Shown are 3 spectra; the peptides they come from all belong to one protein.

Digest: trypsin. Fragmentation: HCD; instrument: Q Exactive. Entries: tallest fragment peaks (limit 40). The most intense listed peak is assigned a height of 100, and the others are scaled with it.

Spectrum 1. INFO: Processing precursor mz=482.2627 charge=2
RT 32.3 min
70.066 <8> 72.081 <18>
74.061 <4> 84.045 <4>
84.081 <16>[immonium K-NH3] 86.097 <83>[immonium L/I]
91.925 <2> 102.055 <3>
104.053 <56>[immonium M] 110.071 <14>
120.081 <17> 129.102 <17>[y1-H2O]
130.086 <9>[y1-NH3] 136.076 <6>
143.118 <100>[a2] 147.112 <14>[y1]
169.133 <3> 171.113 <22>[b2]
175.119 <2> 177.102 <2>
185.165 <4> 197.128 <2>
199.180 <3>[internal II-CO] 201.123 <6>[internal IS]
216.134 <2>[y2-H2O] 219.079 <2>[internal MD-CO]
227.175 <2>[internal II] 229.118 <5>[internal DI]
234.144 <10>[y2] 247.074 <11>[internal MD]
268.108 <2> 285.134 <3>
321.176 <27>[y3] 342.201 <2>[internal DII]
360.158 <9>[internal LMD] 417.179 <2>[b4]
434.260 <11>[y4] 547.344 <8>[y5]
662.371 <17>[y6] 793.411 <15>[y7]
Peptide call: GLMDIISSK, probability 99%

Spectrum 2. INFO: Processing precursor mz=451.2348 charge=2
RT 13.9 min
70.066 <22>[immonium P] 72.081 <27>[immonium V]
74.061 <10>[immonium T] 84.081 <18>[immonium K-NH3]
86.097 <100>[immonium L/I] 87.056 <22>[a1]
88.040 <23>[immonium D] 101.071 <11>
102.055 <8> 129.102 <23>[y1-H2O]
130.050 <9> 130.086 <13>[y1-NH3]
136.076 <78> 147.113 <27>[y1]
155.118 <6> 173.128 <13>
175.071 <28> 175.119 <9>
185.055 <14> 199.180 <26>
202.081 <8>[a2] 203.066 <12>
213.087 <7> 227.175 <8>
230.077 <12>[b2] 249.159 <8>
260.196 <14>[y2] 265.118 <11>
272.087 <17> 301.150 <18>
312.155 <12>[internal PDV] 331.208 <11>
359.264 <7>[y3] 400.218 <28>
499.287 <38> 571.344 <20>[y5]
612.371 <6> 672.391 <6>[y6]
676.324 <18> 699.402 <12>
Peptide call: NDTPDVLK, probability 99%

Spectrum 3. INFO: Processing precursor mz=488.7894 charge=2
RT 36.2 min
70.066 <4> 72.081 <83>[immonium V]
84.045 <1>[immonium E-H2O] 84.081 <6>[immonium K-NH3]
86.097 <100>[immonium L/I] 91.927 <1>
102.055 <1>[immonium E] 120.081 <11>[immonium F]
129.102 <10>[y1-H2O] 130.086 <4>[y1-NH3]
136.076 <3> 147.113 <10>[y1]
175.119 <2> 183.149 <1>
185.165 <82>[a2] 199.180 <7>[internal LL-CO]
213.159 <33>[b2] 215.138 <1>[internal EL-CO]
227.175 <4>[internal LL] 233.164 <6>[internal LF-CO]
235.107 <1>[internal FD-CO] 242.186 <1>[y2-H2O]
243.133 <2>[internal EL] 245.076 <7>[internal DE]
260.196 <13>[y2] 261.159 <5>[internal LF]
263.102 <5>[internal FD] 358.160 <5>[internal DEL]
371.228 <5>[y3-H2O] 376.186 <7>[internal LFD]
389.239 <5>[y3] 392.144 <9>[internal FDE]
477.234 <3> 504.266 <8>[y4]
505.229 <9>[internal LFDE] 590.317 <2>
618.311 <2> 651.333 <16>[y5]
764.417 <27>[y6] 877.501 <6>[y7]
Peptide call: VLLFDELK, probability 99%

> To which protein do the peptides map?
Uncharacterized protein (Cthe_0411, A3DCH0, Acetivibrio thermocellus).

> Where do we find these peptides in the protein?
GLMDIISSK (41-49), NDTPDVLK (199-206), VLLFDELK (271-278).

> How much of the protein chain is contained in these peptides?
Coverage by residue: 25 of 344 (7%).